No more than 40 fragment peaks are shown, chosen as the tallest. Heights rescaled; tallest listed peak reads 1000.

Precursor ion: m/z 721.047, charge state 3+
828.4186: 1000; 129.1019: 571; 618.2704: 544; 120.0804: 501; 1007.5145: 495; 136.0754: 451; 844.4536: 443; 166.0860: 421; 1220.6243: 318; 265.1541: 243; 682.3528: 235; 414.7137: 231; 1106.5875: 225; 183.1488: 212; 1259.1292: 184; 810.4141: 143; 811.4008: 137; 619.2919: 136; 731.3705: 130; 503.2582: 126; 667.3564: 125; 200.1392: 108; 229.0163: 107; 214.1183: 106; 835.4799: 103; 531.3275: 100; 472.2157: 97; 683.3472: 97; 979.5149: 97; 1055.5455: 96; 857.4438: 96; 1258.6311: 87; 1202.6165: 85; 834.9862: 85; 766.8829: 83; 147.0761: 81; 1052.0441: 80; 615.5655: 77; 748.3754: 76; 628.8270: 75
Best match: KAFLASPEYVNLPIN(+0.98)GNGKQ [high, 95%]
Elemental formula: C98H153N25O30
Monoisotopic mass: 2160.1215 Da
Matched intensity: 55%
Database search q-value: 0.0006
Protein: Glutathione S-transferase P (GSTP1, P09211)
Position in protein: 191-210
Precursor neutral mass: 2160.119 Da
Interpreted peaks: 120.0804: immonium F, 136.0754: immonium Y, 147.0761: y1, 200.1392: b2, 214.1183: int. VN, 414.7137: y8^2, 503.2582: y5, 531.3275: b5, 667.3564: b12^2, 731.3705: y7, 811.4008: y8-17, 828.4186: y8, 844.4536: b8, 1007.5145: b9, 1055.5455: y10, 1106.5875: b10, 1202.6165: b11-18, 1220.6243: b11

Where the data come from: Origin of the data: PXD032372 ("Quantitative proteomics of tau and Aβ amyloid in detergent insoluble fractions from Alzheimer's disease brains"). Organism(s): Homo sapiens. Conditions of this sample: material: frontal cortex; clinical group: Alzheimer's disease. Peptides were produced with Lys-N as the protease. Instrument used: Orbitrap Eclipse. Fragmentation used: HCD.